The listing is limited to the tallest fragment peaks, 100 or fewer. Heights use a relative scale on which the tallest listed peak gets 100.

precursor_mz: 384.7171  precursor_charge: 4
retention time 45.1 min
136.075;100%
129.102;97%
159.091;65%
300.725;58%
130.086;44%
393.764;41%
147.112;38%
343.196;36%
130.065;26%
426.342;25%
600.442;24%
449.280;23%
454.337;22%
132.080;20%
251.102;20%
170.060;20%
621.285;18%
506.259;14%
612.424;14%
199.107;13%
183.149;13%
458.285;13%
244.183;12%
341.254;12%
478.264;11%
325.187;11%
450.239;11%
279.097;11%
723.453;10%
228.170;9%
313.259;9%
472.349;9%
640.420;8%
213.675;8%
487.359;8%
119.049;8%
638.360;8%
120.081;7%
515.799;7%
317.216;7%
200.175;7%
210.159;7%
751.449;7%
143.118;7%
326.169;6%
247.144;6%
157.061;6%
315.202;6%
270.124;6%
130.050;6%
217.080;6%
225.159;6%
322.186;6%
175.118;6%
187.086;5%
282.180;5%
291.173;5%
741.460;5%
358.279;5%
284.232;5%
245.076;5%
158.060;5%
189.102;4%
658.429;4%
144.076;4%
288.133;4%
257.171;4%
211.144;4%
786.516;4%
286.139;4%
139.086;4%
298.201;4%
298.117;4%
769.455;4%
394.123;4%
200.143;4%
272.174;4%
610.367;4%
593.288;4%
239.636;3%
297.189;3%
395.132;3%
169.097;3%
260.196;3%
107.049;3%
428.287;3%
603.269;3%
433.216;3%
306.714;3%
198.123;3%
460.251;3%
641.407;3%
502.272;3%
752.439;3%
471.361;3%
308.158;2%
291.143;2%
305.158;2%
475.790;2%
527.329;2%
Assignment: KVDYDEWLK[Trimethyl]GLK
Chance of being right: 90%
Also possible: n/a
Modified residues: trimethylation on K9 | Elemental formula: C73H114N16O20 | Calculated monoisotopic mass: 1534.8395 Da | Precursor error: -0.2 ppm | Matched intensity: 66% | Protein: ferredoxin--NADP(+) reductase (PHATRDRAFT_23717, B7GCT8) | Protein positions: 319-330 | Taxon: Phaeodactylum tricornutum | Observed mass: 1534.839 Da | Residues the ladder does not order: K1-V2
Identified fragments: 129.10 (y1-H2O), 130.09 (y1-NH3), 136.08 (imm. Y), 147.11 (y1), 159.09 (imm. W), 200.18 (a2), 210.16 (b2-H2O), 211.14 (b2-NH3), 217.08 (int DE-CO), 228.17 (b2), 244.18 (y4^2+), 245.08 (int DE), 251.10 (int DY-CO), 260.20 (y2), 279.10 (int DY), 284.23 (int LK[Trimethyl]), 300.73 (y5^2+), 315.20 (a3), 317.22 (y3), 325.19 (b3-H2O), 326.17 (b3-NH3), 341.25 (int LK[Trimethyl]G), 343.20 (b3), 393.76 (y6^2+), 394.12 (int DYD), 449.28 (y7-H2O^2+), 454.34 (int LK[Trimethyl]GL), 458.29 (y7^2+), 478.26 (a4), 487.36 (y4), 506.26 (b4), 515.80 (y8^2+), 527.33 (int WLK[Trimethyl]G), 593.29 (a5), 600.44 (y5), 621.29 (b5), 786.52 (y6)

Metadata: Sample species: Phaeodactylum tricornutum. Experimental condition: material: cells. Proteolysis: trypsin. Measurements were performed with Q Exactive Plus as the instrument.